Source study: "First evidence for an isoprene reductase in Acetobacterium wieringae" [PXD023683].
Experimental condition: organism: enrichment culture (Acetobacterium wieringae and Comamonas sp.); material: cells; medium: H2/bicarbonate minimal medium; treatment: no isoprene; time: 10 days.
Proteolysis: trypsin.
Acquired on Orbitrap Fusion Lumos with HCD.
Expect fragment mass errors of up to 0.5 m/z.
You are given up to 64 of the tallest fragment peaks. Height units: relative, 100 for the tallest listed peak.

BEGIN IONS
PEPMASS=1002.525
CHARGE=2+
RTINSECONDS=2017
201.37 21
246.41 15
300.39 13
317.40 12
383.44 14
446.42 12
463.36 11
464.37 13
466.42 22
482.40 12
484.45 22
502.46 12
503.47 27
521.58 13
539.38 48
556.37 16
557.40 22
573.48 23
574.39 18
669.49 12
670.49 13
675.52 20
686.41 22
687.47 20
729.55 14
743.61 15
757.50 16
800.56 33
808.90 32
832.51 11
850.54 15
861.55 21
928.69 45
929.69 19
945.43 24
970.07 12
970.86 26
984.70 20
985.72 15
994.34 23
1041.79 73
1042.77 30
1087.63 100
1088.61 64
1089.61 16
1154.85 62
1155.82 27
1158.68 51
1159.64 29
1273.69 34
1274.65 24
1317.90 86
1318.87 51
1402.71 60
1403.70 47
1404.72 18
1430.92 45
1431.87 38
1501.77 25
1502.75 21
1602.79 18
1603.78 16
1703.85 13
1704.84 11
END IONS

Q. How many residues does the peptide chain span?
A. 18 residues.

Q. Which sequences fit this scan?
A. DGTDGQLYILQARPETVK (confidence 0.99)

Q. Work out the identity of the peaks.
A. y2 246.41, b5 446.42, y9²⁺ 521.58, b6-H2O 556.37, b6-NH3 557.40, y5 573.48, b6 574.39, b7-H2O 669.49, b7-NH3 670.49, b7 687.47, y6 729.55, y7 800.56, y14²⁺ 808.90, b8-H2O 832.51, b8 850.54, y8 928.69, y8+i 929.69, y17²⁺ or b9-H2O 945.43, y9 1041.79, y9+i 1042.77, y10 1154.85, y10+i 1155.82, y11 1317.90, y11+i 1318.87, y12 1430.92

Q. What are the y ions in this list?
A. y2, y5, y6, y7, y8, y9, y10, y11, y12 and y14.

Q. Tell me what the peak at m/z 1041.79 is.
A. It is y9 at m/z 1041.79: the last 9 residues (LQARPETVK), charge 1+.

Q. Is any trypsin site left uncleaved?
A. No.